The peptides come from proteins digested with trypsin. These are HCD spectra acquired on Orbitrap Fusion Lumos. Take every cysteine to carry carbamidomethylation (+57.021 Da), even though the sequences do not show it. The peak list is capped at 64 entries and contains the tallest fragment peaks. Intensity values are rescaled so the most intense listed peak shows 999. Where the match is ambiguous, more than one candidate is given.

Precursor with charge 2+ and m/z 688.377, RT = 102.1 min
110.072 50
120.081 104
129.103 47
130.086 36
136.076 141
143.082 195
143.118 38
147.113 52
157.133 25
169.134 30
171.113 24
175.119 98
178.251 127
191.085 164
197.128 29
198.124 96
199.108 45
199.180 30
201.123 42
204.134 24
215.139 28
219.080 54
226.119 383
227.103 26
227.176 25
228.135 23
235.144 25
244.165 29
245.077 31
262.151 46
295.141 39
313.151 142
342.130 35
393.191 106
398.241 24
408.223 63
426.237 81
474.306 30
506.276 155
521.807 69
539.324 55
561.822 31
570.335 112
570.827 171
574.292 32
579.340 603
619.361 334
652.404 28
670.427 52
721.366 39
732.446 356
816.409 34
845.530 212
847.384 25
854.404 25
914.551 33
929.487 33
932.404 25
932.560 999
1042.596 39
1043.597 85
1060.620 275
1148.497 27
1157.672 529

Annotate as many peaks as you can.
y1	175.119
y2	262.151
y3	393.191
y4	506.276
y5	619.361
y6	732.446
y7	845.530
y8	932.560
y9	1060.620
y10	1157.672
y10++	579.340
b2	219.080
y8-H2O	914.551
y9-NH3	1043.597
y9-H2O++	521.807
y10-H2O++	570.335
y10-NH3++	570.827
a2	191.085
int. PQ-CO	198.124
int. LI-CO	199.180
int. SL	201.123
int. PQ	226.119
int. LI	227.176
int. PQS-H2O	295.141
int. PQS	313.151
int. PQSL	426.237
int. PQSLIL	652.404

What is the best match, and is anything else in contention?
#1 SMPQSLILLMSR (confidence 0.99)

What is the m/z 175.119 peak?
m/z 175.119 represents y1, namely the last residue (R), charge 1+.

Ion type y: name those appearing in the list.
y1, y2, y3, y4, y5, y6, y7, y8, y9 and y10.